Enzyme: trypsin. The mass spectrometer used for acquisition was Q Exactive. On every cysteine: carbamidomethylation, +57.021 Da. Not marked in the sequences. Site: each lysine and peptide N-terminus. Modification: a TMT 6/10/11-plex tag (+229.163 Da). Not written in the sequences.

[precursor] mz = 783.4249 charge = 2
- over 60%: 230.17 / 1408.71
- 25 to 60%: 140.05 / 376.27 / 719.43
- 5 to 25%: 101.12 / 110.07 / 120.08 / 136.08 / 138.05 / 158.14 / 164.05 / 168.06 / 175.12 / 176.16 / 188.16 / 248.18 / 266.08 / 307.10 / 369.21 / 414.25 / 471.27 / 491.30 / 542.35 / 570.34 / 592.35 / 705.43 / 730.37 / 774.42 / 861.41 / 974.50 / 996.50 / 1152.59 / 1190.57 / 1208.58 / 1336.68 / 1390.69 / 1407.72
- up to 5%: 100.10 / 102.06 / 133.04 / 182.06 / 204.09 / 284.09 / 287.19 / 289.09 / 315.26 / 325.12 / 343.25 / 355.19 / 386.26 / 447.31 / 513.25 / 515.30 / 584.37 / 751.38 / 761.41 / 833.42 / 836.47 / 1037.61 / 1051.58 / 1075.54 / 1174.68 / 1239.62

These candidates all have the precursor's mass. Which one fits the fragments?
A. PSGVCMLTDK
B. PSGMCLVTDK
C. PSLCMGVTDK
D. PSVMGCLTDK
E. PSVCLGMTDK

Option A. Totals of matched b and y ions: 16 for A, 10 for B, 9 for C, 11 for D and 9 for E.

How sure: 99%
Fragment ions: 376.27 -> y1, 491.30 -> y2, 592.35 -> y3, 705.43 -> y4, 836.47 -> y5, 996.50 -> y6, 1152.59 -> y8, 1239.62 -> y9, 414.25 -> b2, 471.27 -> b3, 570.34 -> b4, 730.37 -> b5, 861.41 -> b6, 974.50 -> b7, 1075.54 -> b8, 1190.57 -> b9, 386.26 -> a2, 542.35 -> a4, 833.42 -> a6, 774.42 -> prec-H2O^2+, 133.04 -> imm C(cam), 230.17 -> intact tag